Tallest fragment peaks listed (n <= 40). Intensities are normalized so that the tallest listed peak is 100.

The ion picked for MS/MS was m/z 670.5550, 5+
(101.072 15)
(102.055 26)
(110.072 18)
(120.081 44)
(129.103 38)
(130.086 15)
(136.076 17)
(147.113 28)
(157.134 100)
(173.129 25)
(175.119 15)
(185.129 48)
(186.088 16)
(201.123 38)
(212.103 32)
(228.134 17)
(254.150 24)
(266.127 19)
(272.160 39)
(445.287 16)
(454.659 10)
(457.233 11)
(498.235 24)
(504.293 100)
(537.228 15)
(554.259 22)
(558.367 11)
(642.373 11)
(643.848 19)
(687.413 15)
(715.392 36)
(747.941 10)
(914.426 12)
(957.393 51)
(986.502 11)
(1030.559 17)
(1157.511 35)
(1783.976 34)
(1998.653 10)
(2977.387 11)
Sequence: RYALPNSEVMIHQPLGGAQGQATEIEIAAKR [60%]; or something unlisted [40%]
Precursor neutral mass: 3347.739 Da
What each peak is: y1+ at 175.119, y4+ at 445.287, y5+ at 558.367, y6+ at 687.413, y12++ at 643.848, b4+ at 504.293, b6+ at 715.392, b8-NH3+ at 914.426, b8-H2O++ at 457.233, int(GGA) at 186.088, int(LGG) at 228.134, imm(Q) at 101.072, imm(E) at 102.055, imm(H) at 110.072, imm(Y) at 136.076

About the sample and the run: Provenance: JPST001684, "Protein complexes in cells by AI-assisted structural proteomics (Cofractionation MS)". Derived from Bacillus subtilis subsp. subtilis str. 168. The peptides result from digestion with trypsin. The data come from Q Exactive.